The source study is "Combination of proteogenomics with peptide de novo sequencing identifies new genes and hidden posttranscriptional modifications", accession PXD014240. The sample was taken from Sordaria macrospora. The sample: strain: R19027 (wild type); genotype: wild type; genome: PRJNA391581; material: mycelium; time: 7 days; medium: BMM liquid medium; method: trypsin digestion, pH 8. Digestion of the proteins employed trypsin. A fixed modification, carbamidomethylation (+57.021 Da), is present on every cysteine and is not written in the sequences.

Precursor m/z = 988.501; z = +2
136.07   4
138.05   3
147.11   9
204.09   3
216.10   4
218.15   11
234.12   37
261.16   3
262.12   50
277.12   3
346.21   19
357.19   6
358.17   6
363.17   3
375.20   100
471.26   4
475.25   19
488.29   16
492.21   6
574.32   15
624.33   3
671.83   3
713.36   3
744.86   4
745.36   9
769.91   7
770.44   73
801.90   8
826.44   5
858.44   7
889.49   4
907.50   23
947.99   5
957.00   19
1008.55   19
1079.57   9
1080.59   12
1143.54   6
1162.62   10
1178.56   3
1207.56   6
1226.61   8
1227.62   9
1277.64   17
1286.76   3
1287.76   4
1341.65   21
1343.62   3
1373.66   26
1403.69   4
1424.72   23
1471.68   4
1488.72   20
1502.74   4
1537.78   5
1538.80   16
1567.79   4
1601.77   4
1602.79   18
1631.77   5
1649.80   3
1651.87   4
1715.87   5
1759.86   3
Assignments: 147.11 is y1 | 218.15 is y2 | 234.12 is a2 | 261.16 is internal FL | 262.12 is b2 | 346.21 is y4 | 357.19 is b3-H2O | 358.17 is b3-NH3 | 375.20 is b3 | 471.26 is b4-NH3 | 475.25 is y5 | 488.29 is b4 | 574.32 is y6 | 744.86 is y14(2+) | 770.44 is y8 | 889.49 is y9-H2O | 907.50 is y9 | 1008.55 is y10 | 1162.62 is y12-CH4SO | 1226.61 is y12 | 1277.64 is y13-CH4SO | 1341.65 is y13 | 1424.72 is y14-CH4SO | 1471.68 is y14-NH3 | 1488.72 is y14
Assignment: NFLLFDM[Oxidation]ATHPVVEGAAK (99%)
PTMs: oxidation on M7; Backbone bonds with an ion: 13 of 17; Protein match: Vacuolar protein sorting-associated protein 74 (SMACR_06423, A0A8S8ZB88); Location: 203-220; Residues the ladder does not order: N1-F2, M7-A8, P11-V12, G15-A16